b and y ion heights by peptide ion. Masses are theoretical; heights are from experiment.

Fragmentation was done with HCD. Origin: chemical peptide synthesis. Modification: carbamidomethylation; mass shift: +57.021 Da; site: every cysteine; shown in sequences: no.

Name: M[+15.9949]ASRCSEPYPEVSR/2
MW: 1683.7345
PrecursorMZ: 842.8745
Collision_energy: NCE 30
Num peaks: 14
175.119 30 y1
361.219 38 y3
462.213 6 b4
587.315 24 y5
690.322 6 y11^2+
769.357 9 y13^2+
838.318 39 b7
847.431 100 y7
976.473 6 y8
1063.505 12 y9
1098.434 29 b9
1223.536 26 y10
1324.530 20 b11
1510.630 5 b13

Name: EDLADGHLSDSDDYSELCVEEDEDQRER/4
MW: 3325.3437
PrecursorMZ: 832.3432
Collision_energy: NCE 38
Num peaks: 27
175.119 81 y1
235.121 6 y5^3+
245.077 64 b2
294.664 44 y4^2+
304.162 13 y2
358.161 17 b3
416.699 44 y6^2+
474.212 15 y7^2+
538.734 36 y8^2+
544.225 8 b5
588.321 72 y4
603.255 29 y9^2+
652.789 44 y10^2+
732.805 99 y11^2+
738.305 11 b7
789.347 100 y12^2+
851.389 10 b8
853.868 57 y13^2+
897.384 98 y14^2+
947.418 8 y7
978.916 28 y15^2+
1036.429 25 y16^2+
1137.459 16 y18^2+
1205.503 11 y9
1238.488 21 y20^2+
1295.030 10 y21^2+
1370.534 9 b13

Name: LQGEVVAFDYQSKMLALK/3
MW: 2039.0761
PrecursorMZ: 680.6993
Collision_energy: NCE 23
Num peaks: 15
147.113 2 y1
242.150 25 b2
260.197 1 y2
299.171 3 b3
428.214 3 b4
527.282 1 b5
541.307 3 y9^2+
626.351 1 b6
672.355 10 y11^2+
707.874 8 y12^2+
757.408 12 y13^2+
806.942 7 y14^2+
871.463 5 y15^2+
899.974 100 y16^2+
964.003 9 y17^2+

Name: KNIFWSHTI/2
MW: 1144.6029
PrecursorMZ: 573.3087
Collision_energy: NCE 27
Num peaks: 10
132.102 27 y1
233.150 64 y2
243.145 28 b2
457.238 100 b7^2+
457.241 100 y4
507.761 99 b8^2+
643.320 32 y5
790.388 46 y6
903.472 51 y7
1017.515 61 y8

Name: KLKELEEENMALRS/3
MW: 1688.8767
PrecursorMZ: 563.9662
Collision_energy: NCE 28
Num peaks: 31
106.050 1 y1
242.186 6 b2
262.151 12 y2
289.160 6 y5^2+
306.708 2 b5^2+
346.181 4 y6^2+
370.281 3 b3
371.229 8 b6^2+
375.235 36 y3
410.703 2 y7^2+
435.750 12 b7^2+
446.272 100 y4
475.224 3 y8^2+
499.324 3 b4
500.271 22 b8^2+
557.293 28 b9^2+
577.313 53 y5
612.408 6 b5
622.813 11 b10^2+
658.332 5 b11^2+
691.356 50 y6
714.874 2 b12^2+
724.856 10 y12^2+
741.451 10 b6
781.398 11 y13^2+
820.398 17 y7
870.493 10 b7
949.441 9 y8
999.536 7 b8
1078.483 2 y9
1113.579 7 b9

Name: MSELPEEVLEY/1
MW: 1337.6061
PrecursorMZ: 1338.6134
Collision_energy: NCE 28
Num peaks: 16
219.080 4 b2
311.124 2 y2
348.122 25 b3
424.208 2 y3
461.206 26 b4
523.276 3 y4
558.259 8 b5
652.319 6 y5
687.302 11 b6
816.344 42 b7
878.414 100 y7
915.413 88 b8
991.498 12 y8
1028.497 37 b9
1120.541 1 y9
1157.539 25 b10

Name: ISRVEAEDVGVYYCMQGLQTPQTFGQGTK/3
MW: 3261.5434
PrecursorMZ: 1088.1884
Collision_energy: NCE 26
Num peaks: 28
147.113 4 y1
248.160 5 y2
305.182 17 y3
482.248 17 y9^2+
490.262 31 y5
528.770 6 b10^2+
532.772 4 y10^2+
578.304 4 b11^2+
585.336 4 b5
637.330 14 y6
659.836 4 b12^2+
738.378 17 y7
785.415 8 b7
900.442 22 b8
963.489 100 y9
979.443 10 b17^2+
999.511 21 b9
1035.985 5 b18^2+
1056.532 23 b10
1064.537 47 y10
1155.600 51 b11
1192.596 27 y11
1305.680 8 y12
1318.664 22 b12
1362.701 27 y13
1481.727 14 b13
1621.800 5 y15
1641.758 7 b14

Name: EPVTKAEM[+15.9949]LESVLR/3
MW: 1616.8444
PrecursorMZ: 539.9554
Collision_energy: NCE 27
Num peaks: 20
175.119 10 y1
227.103 1 b2
237.655 1 y4^2+
288.203 11 y2
358.719 3 y6^2+
387.271 11 y3
432.236 6 y7^2+
474.303 100 y4
496.758 1 y8^2+
532.276 4 y9^2+
596.324 28 y10^2+
603.346 68 y5
646.848 78 y11^2+
696.382 42 y12^2+
716.430 32 y6
744.908 2 y13^2+
755.393 1 b7
863.466 6 y7
992.508 2 y8
1063.545 6 y9

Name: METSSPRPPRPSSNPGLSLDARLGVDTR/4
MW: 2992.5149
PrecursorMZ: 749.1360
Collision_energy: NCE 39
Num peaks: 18
175.119 17 y1
261.090 10 b2
276.167 100 y2
362.138 3 b3
444.257 23 y8^2+
547.283 5 y5
570.285 2 b10^2+
658.370 1 y12^2+
660.367 6 y6
662.327 1 b12^2+
735.407 1 y14^2+
762.865 4 b14^2+
789.356 4 b7
839.902 3 b16^2+
896.444 2 b17^2+
906.792 9 b26^3+
940.475 3 b27^3+
1054.016 10 b20^2+

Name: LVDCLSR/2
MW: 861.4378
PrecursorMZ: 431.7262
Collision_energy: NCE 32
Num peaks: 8
175.119 10 y1
213.160 8 b2
262.151 4 y2
375.184 2 y6^2+
375.235 6 y3
535.266 31 y4
650.293 100 y5
749.361 31 y6